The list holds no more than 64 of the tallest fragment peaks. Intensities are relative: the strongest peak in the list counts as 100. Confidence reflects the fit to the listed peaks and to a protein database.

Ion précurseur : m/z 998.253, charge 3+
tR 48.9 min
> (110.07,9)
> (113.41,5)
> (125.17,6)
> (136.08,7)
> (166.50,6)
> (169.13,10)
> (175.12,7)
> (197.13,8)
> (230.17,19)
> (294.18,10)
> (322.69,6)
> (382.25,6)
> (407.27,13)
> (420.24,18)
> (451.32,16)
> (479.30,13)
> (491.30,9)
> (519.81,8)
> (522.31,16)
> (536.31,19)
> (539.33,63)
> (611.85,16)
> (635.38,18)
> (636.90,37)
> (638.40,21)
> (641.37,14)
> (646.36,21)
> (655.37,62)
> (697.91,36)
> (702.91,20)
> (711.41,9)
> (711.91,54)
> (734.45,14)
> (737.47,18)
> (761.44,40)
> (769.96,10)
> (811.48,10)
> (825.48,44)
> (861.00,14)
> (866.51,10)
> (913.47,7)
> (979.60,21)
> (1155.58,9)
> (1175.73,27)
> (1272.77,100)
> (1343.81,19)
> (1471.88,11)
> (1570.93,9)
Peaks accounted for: int PV-CO at 169.13, y1 at 175.12, int PV at 197.13, int PPV at 294.18, int PPVL at 407.27, b1 at 420.24, b3^2 at 491.30, b4^2 at 519.81, y5-NH3 at 522.31, int PPVLE at 536.31, y5 at 539.33, b6^2 at 611.85, int PPVLEV at 635.38, y12^2 at 636.90, y6 at 638.40, b7-H2O^2 at 646.36, b7^2 at 655.37, b8-H2O^2 at 702.91, b8^2 at 711.91, y7 at 737.47, b9^2 at 761.44, b10^2 at 825.48, b11^2 at 861.00, y8 at 866.51, y9 at 979.60, y11 at 1175.73, y12 at 1272.77, y13 at 1343.81, y14 at 1471.88, y15 at 1570.93
Candidate peptides:
- (tmtpro)-DK(tmtpro)EGPSSIVQAPPVLEVVPPLGR, 99%
Elemental formula: C123[13C]14H228N30[15N]4O39
Monoisotopic mass: 2991.7254 Da
Share of listed intensity explained: 79%
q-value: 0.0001
Protein: Cdc42 effector protein 4 (Cdc42ep4, Q9JM96)
Residues: 234-256
Neutral mass: 2991.737 Da
Order taken from the database: K2-E3, P5-S6, P13-V14, P19-G22

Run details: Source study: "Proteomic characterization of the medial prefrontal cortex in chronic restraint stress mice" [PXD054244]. The sample under study is from Mus musculus. Experimental condition: material: medial prefrontal cortex. The enzyme used for digestion was trypsin. The experiment used Orbitrap Fusion Lumos as its mass spectrometer.